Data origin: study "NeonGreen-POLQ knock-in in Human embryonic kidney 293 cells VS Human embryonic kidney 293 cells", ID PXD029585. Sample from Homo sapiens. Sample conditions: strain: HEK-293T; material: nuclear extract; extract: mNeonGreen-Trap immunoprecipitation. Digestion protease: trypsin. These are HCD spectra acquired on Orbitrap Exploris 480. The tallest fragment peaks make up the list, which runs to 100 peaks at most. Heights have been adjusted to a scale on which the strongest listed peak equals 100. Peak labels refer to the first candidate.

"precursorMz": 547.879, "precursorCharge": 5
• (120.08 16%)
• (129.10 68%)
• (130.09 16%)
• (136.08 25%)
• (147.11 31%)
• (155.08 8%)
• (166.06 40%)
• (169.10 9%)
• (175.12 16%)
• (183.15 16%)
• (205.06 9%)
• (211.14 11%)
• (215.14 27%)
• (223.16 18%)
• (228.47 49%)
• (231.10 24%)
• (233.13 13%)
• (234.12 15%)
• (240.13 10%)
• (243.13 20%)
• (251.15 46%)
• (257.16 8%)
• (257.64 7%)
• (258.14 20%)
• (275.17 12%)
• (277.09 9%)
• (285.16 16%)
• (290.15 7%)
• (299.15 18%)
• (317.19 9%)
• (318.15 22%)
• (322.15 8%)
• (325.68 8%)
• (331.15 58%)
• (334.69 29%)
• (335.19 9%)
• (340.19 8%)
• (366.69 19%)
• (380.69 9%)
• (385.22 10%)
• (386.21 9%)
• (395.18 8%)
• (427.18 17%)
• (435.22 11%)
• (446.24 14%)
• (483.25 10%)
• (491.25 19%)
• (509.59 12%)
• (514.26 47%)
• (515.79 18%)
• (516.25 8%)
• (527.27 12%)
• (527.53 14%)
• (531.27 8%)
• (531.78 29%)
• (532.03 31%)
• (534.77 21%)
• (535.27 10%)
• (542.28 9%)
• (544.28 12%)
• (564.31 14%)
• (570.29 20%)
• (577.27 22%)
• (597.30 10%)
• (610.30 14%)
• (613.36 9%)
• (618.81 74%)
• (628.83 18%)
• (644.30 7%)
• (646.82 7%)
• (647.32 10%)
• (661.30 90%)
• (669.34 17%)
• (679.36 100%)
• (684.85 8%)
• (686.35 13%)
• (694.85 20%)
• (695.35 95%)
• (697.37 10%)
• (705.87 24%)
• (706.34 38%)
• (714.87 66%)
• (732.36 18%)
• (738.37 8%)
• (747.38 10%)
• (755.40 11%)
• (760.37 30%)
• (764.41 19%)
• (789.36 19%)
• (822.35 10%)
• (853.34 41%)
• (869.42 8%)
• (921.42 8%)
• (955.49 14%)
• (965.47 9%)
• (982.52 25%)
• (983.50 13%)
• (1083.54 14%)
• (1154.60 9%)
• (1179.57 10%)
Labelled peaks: 130.09 -> y3+++, 136.08 -> immonium Y, 175.12 -> y1, 435.22 -> b7++, 483.25 -> b8-NH3++, 491.25 -> y9++, 534.77 -> y10++, 544.28 -> p-H2O^5, 570.29 -> y11++, 610.30 -> b5-NH3, 618.81 -> y12++, 669.34 -> y13++, 747.38 -> y15++, 869.42 -> b7
Sequence: QVRDQQNLPYGVTPASPSGHSQGRR (probable, 90%)
Modifications: none
Calculated monoisotopic mass: 2734.3648 Da
Intensity explained: 13%
Bonds covered: 9 of 24
Protein's organism: Homo sapiens
Measured neutral mass: 2734.359 Da
Probable second peptide in the scan: IRDEM[Oxidation]VATEQERTPLQQK [z=4] - 147.11 -> y1, 275.17 -> y2, 385.22 -> b3, 514.26 -> b4, 661.30 -> b5, 760.37 -> b6